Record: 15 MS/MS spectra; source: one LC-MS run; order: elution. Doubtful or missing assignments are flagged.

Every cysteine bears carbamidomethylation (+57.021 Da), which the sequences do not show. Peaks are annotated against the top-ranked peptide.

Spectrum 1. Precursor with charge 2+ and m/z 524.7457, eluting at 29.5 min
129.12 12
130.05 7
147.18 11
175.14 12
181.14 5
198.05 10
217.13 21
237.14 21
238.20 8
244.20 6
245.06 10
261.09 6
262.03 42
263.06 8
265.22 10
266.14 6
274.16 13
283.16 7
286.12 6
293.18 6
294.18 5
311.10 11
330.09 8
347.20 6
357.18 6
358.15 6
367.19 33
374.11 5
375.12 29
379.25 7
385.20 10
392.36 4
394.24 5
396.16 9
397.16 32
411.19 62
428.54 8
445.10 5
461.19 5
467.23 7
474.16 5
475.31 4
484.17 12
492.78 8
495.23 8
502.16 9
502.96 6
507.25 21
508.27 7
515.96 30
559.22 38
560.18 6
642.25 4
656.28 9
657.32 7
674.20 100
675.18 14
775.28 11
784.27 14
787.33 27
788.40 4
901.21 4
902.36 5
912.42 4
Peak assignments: y1 (175.14) | y3 (374.11) | y4 (445.10) | y5 (502.16) | y6 (559.22) | y7 (674.20) | y8 (787.33) | y8^2 (394.24) | b2 (262.03) | b3 (375.12) | y2-NH3 (286.12) | y5-H2O (484.17) | y7-H2O (656.28) | b2-NH3 (245.06) | a3 (347.20) | precursor-H2O^2 (515.96) | y6 M+1 (560.18) | y8 M+1 (788.40)
Interpretation: M[Oxidation]NIN[Deamidated]GGAAQR - 0.99
Mods: oxidation on M1 and deamidation on N4 | Precursor mass error: +0.1 ppm

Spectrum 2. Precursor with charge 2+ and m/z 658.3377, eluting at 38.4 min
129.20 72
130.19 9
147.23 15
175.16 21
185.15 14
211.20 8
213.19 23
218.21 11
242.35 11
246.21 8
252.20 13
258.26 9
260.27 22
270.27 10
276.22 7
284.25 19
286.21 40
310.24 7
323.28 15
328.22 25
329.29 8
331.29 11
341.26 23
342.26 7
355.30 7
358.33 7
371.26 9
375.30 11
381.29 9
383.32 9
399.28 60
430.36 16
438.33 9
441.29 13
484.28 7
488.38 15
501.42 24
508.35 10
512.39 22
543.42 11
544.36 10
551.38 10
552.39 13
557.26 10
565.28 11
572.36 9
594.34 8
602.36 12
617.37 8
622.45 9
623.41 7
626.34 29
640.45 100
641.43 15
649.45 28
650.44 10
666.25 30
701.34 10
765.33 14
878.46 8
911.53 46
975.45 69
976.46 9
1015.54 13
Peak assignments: y1 (175.16) | y4 (508.35) | y6 (666.25) | y7 (765.33) | y7^2 (383.32) | y8 (878.46) | y9 (975.45) | y9^2 (488.38) | y10^2 (552.39) | b2 (213.19) | b3 (341.26) | b4 (438.33) | b5 (551.38) | a2 (185.15) | precursor-H2O^2 (649.45) | y9 M+1 (976.46)
Interpretation: [Delta:H(2)C(2)]-ADKPLVGTGM[Oxidation]ER - 0.70

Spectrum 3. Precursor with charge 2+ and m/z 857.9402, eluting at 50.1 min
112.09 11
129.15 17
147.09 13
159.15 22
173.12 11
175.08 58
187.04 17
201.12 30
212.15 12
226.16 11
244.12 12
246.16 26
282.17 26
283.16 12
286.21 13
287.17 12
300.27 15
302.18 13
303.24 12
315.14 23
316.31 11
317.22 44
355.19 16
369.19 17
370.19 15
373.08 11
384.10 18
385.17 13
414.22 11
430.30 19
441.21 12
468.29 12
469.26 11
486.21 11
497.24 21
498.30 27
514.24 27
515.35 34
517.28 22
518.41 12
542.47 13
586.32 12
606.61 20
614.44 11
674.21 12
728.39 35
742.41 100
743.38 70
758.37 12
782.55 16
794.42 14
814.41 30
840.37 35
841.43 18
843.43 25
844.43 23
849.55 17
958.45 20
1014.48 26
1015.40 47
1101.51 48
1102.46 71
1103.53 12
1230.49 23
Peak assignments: y1 (175.08) | y2 (246.16) | y3 (317.22) | y4 (430.30) | y5 (517.28) | y7 (742.41) | y8 (843.43) | y9 (958.45) | y10 (1015.40) | y11 (1102.46) | y12 (1230.49) | b2 (201.12) | b3 (300.27) | b4 (414.22) | b3-H2O (282.17) | b5-NH3 (468.29) | a2 (173.12) | y11 M+1 (1103.53)
Interpretation: LSVNAQSGN[Deamidated]TPQSLAAR - 0.35; alternatively LSVNAQSGNTPQ[Deamidated]SLAAR - 0.25; alternatively LSVN[Deamidated]AQSGNTPQSLAAR - 0.20; alternatively LSVNAQ[Deamidated]SGNTPQSLAAR - 0.15

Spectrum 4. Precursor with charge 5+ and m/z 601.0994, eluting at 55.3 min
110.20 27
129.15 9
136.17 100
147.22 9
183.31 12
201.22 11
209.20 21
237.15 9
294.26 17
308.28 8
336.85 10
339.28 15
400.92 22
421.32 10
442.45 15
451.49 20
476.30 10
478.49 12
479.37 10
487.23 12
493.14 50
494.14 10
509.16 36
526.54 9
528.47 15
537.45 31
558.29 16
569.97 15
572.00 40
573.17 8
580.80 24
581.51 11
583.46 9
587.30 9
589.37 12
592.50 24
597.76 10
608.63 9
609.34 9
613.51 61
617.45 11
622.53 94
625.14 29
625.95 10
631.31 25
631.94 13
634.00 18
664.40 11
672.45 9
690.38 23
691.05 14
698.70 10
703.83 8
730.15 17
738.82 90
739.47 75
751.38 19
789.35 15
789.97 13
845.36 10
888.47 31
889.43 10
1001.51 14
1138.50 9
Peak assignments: y1 (147.22) | y2 (294.26) | y6 (664.40) | y7 (751.38) | y8 (888.47) | y9 (1001.51) | y10 (1138.50) | y10^2 (569.97) | y11^2 (634.00) | y12^2 (690.38) | y13^2 (738.82) | y13^3 (493.14) | y14^2 (789.35) | b2 (209.20) | b3 (308.28) | b4 (421.32) | b5 (558.29) | b6 (672.45) | b6^2 (336.85) | b7^2 (400.92) | b8^2 (451.49) | b10^2 (537.45) | b11^2 (580.80) | b12^2 (631.31) | y1-H2O (129.15) | y5-H2O (589.37) | precursor-H2O^5 (597.76) | immonium H (110.20) | immonium Y (136.17) | y8 M+1 (889.43)
Interpretation: HAVIHNQTN[Deamidated]GSTYTPLQHIHSGQGQFK - 0.85; alternatively HAVIHNQ[Deamidated]TNGSTYTPLQHIHSGQGQFK - 0.05
Mods: deamidation on N9 | Precursor mass error: +0.5 ppm

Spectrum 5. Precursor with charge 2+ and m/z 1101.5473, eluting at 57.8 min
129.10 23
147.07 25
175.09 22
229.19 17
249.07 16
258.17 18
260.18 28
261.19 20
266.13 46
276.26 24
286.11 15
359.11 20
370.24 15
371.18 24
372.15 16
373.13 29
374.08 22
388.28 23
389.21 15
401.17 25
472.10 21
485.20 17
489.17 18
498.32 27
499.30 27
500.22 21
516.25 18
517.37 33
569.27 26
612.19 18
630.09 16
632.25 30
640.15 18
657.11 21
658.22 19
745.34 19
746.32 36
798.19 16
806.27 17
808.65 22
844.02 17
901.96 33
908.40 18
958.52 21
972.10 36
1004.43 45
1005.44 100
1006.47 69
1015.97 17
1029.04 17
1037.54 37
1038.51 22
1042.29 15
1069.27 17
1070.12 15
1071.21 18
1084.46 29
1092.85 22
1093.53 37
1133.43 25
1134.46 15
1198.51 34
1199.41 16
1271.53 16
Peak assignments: y1 (147.07) | y2 (260.18) | y3 (388.28) | y4 (517.37) | y5 (632.25) | y6 (745.34) | y7 (908.40) | y8 (1005.44) | y15^2 (901.96) | b3 (286.11) | b4 (401.17) | b5 (472.10) | b7 (657.11) | b17^2 (972.10) | y1-H2O (129.10) | y3-H2O (370.24) | y3-NH3 (371.18) | y4-H2O (499.30) | b6-NH3 (569.27) | b7-NH3 (640.15) | a3 (258.17) | a4 (373.13) | precursor-NH3^2 (1093.53) | y8 M+1 (1006.47)
Interpretation: GDIDANAFQHKPYLDQ[Deamidated]QIK - 0.45; alternatively GDIDANAFQHKPYLDQQ[Deamidated]IK - 0.35

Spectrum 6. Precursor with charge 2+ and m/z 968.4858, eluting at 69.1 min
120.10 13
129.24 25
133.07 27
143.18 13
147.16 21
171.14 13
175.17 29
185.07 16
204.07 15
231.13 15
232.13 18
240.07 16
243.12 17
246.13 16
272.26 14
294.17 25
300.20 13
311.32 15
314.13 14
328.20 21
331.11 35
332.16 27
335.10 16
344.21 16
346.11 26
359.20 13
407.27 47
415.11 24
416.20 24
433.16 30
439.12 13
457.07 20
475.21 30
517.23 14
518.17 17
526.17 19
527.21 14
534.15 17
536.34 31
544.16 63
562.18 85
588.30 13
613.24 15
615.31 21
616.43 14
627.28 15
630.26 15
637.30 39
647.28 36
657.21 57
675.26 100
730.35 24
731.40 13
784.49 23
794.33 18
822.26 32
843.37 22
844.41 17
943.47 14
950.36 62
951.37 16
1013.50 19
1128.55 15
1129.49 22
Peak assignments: y1 (147.16) | y2 (246.13) | y3 (359.20) | y4 (416.20) | y5 (544.16) | y6 (615.31) | y7 (730.35) | y8 (843.37) | y10 (1013.50) | y11 (1128.55) | b2 (171.14) | b3 (331.11) | y5-H2O (526.17) | y12-H2O^2 (637.30) | b6-NH3 (627.28) | y7 M+1 (731.40)
Interpretation: AVCANQYDAVIDAQGLVK picked at isotope +1 - 0.95
Mods: only the fixed ones

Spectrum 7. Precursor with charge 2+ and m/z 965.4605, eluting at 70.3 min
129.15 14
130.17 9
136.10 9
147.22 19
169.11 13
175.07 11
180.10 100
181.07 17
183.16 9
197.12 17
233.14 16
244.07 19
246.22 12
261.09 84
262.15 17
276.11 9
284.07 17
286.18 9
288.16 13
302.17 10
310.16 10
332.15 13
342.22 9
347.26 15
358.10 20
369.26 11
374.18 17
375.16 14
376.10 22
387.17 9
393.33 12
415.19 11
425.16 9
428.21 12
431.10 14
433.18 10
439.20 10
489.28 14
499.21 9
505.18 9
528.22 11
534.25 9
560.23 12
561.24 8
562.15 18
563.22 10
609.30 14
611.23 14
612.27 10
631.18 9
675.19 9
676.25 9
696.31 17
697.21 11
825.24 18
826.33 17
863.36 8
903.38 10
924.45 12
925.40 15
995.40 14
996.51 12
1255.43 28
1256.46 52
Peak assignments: y1 (147.22) | y2 (246.22) | y3 (393.33) | y5 (609.30) | y6 (696.31) | y7 (825.24) | y8 (924.45) | y9 (995.40) | y11 (1255.43) | b2 (261.09) | b3 (374.18) | b4 (489.28) | b6 (675.19) | y1-H2O (129.15) | y3-NH3 (376.10) | y4-NH3 (505.18) | b5-H2O (528.22) | a2 (233.14) | immonium Y (136.10)
Interpretation: IM[Oxidation]LDGEPYAVESSEFVK - 0.99
Mods: oxidation on M2 | Precursor mass error: -0.7 ppm

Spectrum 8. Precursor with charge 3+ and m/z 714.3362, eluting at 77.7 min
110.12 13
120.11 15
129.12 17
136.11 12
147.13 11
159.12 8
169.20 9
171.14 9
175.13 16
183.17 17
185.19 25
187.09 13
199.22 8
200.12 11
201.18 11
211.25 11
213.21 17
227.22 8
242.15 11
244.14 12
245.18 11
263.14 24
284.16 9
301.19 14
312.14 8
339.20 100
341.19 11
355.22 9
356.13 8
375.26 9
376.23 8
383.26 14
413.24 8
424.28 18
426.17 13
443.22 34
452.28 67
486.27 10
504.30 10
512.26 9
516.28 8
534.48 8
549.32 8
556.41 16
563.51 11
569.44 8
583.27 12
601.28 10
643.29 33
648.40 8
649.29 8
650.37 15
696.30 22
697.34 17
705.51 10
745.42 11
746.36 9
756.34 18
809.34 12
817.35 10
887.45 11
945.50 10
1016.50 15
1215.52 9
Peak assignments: y1 (175.13) | y4 (443.22) | y5 (556.41) | y6 (643.29) | y7 (756.34) | y8 (887.45) | y9 (1016.50) | y11^2 (601.28) | b2^2 (147.13) | b7 (809.34) | b10^2 (563.51) | y4-NH3 (426.17) | b5-H2O (516.28) | immonium H (110.12)
Interpretation: [Acetyl]-IHGLADCMQGEMISLPGNR - 0.85
Mods: acetylation on the N-terminus | Precursor mass error: +0.2 ppm

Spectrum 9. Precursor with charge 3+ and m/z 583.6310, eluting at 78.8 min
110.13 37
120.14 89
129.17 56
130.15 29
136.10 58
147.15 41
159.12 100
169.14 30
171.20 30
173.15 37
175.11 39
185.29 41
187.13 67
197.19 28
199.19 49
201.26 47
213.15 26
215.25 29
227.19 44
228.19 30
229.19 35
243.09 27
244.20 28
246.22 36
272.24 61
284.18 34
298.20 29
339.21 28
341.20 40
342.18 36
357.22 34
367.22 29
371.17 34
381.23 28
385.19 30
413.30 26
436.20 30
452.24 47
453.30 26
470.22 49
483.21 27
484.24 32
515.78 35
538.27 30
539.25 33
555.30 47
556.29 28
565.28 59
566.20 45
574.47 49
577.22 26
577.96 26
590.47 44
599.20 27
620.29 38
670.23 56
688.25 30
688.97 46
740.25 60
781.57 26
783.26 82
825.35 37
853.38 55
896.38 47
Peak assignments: y1 (147.15) | y2 (284.18) | y4 (483.21) | y5 (620.29) | y6^2 (367.22) | y9^2 (538.27) | y12^2 (688.25) | y13^2 (781.57) | y14^2 (825.35) | b2 (187.13) | b10^2 (565.28) | immonium H (110.13) | immonium W (159.12)
Interpretation: VSWDDALDLIHAQHK picked at isotope +1 - 0.99
Mods: none

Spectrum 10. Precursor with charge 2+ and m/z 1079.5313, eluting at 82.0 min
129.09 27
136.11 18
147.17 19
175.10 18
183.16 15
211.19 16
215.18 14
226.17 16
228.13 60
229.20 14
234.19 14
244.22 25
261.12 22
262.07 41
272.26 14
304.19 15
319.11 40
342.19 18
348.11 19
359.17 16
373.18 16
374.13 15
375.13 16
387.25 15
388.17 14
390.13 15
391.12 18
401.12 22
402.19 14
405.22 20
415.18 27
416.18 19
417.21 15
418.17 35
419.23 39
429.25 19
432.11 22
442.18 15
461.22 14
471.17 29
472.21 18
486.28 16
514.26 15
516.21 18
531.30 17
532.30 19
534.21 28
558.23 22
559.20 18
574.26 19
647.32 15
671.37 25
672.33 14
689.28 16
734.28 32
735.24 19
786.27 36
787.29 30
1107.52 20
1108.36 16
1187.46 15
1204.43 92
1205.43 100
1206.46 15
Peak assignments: y1 (147.17) | y2 (261.12) | y3 (348.11) | y4 (419.23) | y5 (534.21) | y6 (647.32) | y7 (734.28) | y10 (1107.52) | y11 (1204.43) | b2 (228.13) | b3 (375.13) | b4 (432.11) | b5 (531.30) | b7 (689.28) | y1-H2O (129.09) | y5-H2O (516.21) | b4-NH3 (415.18) | b5-NH3 (514.26) | b7-H2O (671.37) | immonium Y (136.11) | y7 M+1 (735.24) | y10 M+1 (1108.36)
Interpretation: INFGVSATYPPFESLDASNK picked at isotope +1 - 0.99
Mods: none

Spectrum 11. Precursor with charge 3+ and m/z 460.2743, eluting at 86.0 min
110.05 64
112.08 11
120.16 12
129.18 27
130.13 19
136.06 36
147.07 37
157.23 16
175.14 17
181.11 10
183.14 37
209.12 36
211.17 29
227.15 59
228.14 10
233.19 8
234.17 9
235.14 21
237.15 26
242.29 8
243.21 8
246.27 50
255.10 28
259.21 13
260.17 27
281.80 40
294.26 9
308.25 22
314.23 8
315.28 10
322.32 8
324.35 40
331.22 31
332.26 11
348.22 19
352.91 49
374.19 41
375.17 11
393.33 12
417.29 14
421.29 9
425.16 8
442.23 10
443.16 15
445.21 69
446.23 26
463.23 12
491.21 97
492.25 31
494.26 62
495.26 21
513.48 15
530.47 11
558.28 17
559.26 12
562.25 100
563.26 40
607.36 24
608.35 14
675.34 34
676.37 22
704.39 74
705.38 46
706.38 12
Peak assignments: y1 (147.07) | y2 (260.17) | y3 (331.22) | y4 (494.26) | y5 (607.36) | y6 (704.39) | y6^2 (352.91) | y8^2 (445.21) | y9^2 (513.48) | b2 (255.10) | b4 (491.21) | b4^2 (246.27) | b5 (562.25) | b5^2 (281.80) | b6 (675.34) | b8^2 (443.16) | y2-H2O (242.29) | a2 (227.15) | a4 (463.23) | immonium H (110.05) | immonium Y (136.06) | b4 M+1 (492.25) | y4 M+1 (495.26) | b5 M+1 (563.26)
Interpretation: [Delta:H(2)C(2)]-DLVHAIPLYAIK - 0.75

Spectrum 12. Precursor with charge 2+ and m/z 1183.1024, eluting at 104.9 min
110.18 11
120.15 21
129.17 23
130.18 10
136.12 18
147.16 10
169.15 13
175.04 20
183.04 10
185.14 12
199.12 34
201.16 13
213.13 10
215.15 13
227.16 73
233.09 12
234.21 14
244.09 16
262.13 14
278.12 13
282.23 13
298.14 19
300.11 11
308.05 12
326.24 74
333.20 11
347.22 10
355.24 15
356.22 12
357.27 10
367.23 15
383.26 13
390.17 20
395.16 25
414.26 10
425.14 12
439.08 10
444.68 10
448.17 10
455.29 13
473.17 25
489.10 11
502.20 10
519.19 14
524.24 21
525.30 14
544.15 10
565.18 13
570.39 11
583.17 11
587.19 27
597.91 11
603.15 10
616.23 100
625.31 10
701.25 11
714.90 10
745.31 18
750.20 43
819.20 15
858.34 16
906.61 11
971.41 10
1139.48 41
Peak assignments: y1 (147.16) | y2 (234.21) | y3 (333.20) | y4 (390.17) | y5 (519.19) | y6 (616.23) | y7 (745.31) | y8 (858.34) | y9 (971.41) | y11 (1139.48) | y11^2 (570.39) | b2 (227.16) | b3 (326.24) | b4 (473.17) | b5 (587.19) | b6 (750.20) | y5-NH3 (502.20) | b3-H2O (308.05) | b7-H2O (819.20) | a2 (199.12) | a3 (298.14) | immonium F (120.15) | immonium Y (136.12)
Interpretation: [Delta:H(2)C(2)]-EAVFNYSLFEPALLEPEGVSK - 0.90
Mods: an acetaldehyde adduct on the N-terminus | Precursor mass error: +0.6 ppm

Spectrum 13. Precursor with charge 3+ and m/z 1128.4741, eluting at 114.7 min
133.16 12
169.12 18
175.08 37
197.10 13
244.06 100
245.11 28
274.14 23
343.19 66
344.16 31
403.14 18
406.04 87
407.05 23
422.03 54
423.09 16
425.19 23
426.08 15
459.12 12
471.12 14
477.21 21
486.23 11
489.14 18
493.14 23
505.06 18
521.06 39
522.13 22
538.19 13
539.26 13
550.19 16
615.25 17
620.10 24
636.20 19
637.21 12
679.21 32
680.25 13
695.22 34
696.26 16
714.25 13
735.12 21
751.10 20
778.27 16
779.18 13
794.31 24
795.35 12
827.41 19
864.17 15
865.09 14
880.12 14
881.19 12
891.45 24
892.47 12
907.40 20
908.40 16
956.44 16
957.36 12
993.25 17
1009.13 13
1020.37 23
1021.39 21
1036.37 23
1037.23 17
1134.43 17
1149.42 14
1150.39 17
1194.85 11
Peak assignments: none made
Interpretation: no reliable match

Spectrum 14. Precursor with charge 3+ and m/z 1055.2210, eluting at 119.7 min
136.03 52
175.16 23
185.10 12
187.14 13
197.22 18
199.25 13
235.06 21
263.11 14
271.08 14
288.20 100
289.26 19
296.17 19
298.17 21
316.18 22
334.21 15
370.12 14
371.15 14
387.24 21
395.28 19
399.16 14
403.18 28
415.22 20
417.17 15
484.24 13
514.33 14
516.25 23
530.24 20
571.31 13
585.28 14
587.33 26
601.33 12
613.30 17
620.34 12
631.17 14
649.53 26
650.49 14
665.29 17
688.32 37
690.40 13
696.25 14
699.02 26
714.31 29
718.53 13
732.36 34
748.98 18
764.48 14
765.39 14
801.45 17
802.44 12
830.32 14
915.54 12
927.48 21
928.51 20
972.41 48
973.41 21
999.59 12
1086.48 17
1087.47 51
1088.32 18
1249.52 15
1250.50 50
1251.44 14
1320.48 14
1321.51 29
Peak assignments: y1 (175.16) | y2 (288.20) | y3 (403.18) | y4 (516.25) | y5 (587.33) | y6 (688.32) | y7 (801.45) | y8 (915.54) | y9 (972.41) | y10 (1087.47) | y11 (1250.50) | y12 (1321.51) | b3 (316.18) | b4 (415.22) | b5 (530.24) | b6 (631.17) | b7 (732.36) | b16^2 (830.32) | y2-NH3 (271.08) | b3-H2O (298.17) | b6-H2O (613.30) | b7-H2O (714.31) | a4 (387.24) | immonium Y (136.03) | y9 M+1 (973.41) | y10 M+1 (1088.32) | y11 M+1 (1251.44)
Interpretation: LSDVDTTPVVVNGVVYALAYN[Deamidated]GNLTALDLR - 0.35

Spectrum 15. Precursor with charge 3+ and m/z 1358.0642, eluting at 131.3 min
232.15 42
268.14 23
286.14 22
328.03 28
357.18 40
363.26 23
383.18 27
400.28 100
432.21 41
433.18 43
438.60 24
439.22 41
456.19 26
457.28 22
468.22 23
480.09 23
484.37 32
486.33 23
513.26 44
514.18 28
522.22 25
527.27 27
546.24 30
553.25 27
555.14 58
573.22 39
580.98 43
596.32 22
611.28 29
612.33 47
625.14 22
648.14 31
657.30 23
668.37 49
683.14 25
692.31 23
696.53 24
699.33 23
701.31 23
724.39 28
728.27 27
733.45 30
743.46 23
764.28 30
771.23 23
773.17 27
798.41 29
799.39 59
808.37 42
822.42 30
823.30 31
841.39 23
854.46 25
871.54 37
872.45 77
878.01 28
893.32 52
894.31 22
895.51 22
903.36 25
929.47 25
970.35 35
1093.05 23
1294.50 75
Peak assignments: y2 (232.15) | y4 (400.28) | y5 (513.26) | y6 (612.33) | y8 (841.39) | y9 (970.35) | y13 (1294.50) | b5 (456.19) | b8 (771.23) | b9 (872.45) | y4-NH3 (383.18) | b3-H2O (268.14) | b6-H2O (553.25) | b9-H2O (854.46)
Interpretation: ITALGDTVTIQALSDNGASLLPLLDTALPAGVENDVLPAGR - 0.90
Mods: none | Precursor mass error: -0.8 ppm

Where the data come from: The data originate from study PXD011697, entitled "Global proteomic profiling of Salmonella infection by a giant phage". Sample: Salmonella phage SPN3US. Recorded for this sample: material: cells; medium: M9CA medium with glucose. The proteins underwent trypsin digestion. The measurements were made on Orbitrap Fusion Lumos. Expect fragment mass errors of up to 0.5 m/z.